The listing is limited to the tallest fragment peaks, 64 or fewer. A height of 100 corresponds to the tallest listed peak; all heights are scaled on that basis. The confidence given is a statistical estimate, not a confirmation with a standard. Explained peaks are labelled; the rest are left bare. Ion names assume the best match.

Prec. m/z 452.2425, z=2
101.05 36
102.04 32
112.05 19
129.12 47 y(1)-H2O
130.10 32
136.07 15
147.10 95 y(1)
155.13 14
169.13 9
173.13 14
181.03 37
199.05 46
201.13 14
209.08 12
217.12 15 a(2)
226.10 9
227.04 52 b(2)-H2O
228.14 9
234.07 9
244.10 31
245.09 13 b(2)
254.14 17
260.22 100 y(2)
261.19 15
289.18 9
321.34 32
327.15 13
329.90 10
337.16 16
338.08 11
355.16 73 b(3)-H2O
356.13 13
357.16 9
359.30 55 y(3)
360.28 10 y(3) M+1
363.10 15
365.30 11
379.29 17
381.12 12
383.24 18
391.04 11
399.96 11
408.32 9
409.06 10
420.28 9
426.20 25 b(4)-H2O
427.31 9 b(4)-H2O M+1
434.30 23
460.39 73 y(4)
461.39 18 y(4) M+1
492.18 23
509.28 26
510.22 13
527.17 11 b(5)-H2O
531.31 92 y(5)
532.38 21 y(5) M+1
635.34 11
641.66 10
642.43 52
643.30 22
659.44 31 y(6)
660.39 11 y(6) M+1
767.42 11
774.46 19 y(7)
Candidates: {"EDQATVLK": 0.99}
Modified residues: none; Calculated mass: 902.4709 Da; Error: -0.5 ppm; Share of listed intensity explained: 49%; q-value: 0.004; Neutral mass: 902.470 Da; Stretches of unproven order: none

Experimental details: Sample conditions: organism: Ruminiclostridium cellulolyticum + Desulfovibrio vulgaris + Methanospirillum hungatei + Methanosaeta concilii; strain: H10 + Hildenborough + JF-1 + GP6; material: cells (quad-culture cell pellet); medium: modified VM medium with 10 g/L cellulose. Protease for the digest: trypsin. Instrument: LTQ Orbitrap Elite (fragmentation by HCD). Fragment masses are of low resolution, good to about 0.5 m/z.